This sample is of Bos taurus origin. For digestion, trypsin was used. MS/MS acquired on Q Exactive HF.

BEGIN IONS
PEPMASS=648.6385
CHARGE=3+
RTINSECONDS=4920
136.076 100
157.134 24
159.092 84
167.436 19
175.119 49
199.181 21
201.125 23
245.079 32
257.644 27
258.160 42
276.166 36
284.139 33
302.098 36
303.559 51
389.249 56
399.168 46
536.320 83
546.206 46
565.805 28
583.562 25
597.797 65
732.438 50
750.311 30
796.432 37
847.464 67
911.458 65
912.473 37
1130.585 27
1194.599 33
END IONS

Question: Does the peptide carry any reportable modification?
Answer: Modified: yes (oxidation on M10).

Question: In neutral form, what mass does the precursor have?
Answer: A neutral mass of 1942.894 Da follows from (m/z − 1.00728) × 3.

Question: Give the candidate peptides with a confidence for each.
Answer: VWDEGYPWDM(ox)LFITR (high)

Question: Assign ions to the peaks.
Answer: 136.08 [imm(Y)], 159.09 [imm(W)], 175.12 [y1], 258.16 [a2], 276.17 [y2], 284.14 [internal-PW], 302.10 [internal-DEG], 389.25 [y3], 399.17 [internal-PWD], 536.32 [y4], 565.81 [y9-CH4SO²⁺], 597.80 [y9²⁺], 732.44 [y6-CH4SO], 750.31 [b6], 796.43 [y6], 847.46 [y7-CH4SO], 911.46 [y7], 1194.60 [y9]

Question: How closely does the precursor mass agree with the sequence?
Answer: From the calculated m/z, 648.6381, an error of +0.7 ppm follows.

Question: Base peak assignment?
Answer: That's imm(Y) at m/z 136.076, in other words the immonium ion of tyrosine.

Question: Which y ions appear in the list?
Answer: y1, y2, y3, y4, y6, y7 and y9.

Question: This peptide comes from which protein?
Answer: Flavin-containing monooxygenase 3 (FMO3, Q8HYJ9), residues 224 to 238.